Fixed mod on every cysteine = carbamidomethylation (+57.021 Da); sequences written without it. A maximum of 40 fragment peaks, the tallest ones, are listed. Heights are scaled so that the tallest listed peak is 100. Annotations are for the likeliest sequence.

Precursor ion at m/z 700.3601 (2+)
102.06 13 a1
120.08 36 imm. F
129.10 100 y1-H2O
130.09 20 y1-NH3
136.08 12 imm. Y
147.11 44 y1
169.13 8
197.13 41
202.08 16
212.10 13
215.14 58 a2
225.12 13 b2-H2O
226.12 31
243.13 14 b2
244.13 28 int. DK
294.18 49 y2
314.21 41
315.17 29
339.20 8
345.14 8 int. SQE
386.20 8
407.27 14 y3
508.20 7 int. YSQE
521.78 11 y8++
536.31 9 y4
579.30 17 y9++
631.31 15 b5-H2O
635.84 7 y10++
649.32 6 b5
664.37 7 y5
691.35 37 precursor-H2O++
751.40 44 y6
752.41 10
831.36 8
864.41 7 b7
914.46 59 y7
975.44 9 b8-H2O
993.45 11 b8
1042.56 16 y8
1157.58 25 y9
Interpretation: ELDKYSQELFK [secure, 99%]
Mods: none; Matched intensity: 77%; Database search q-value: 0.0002; Observed mass: 1398.706 Da

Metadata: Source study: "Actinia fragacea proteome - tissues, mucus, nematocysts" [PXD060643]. Species sampled: Actinia fragacea. Sample conditions: extract: SDT buffer protein extract, trypsin digest. The protein sample was treated with trypsin for digestion. MS instrument: Q Exactive HF | fragmentation: HCD.